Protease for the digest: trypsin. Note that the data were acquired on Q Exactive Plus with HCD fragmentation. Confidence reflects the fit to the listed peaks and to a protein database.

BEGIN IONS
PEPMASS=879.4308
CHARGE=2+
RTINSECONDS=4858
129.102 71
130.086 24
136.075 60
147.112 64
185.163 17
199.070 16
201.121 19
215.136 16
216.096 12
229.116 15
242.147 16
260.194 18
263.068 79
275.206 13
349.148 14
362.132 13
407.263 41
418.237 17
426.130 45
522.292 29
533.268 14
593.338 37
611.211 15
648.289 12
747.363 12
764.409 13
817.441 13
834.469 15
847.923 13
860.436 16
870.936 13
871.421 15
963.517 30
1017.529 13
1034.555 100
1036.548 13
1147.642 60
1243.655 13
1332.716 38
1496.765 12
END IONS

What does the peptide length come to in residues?
Length: 15 residues.

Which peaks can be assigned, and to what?
147.112 is y1; 275.206 is y2; 593.338 is y5; 834.469 is y7; 963.517 is y8; 1034.555 is y9; 1147.642 is y10; 1332.716 is y12; 263.068 is b2; 426.130 is b3; 611.211 is b5; 129.102 is y1-H2O; 130.086 is y1-NH3; 1017.529 is y9-NH3; 199.070 is b2-CH4SO; 362.132 is b3-CH4SO; 242.147 is internal QI; 349.148 is internal YGQ; 136.075 is Imm-Y

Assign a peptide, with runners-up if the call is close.
* M[Oxidation]DYGQIAEQLGNFKK: secure

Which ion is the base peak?
m/z 1034.555 = y9; the last 9 residues (AEQLGNFKK), charge 1+.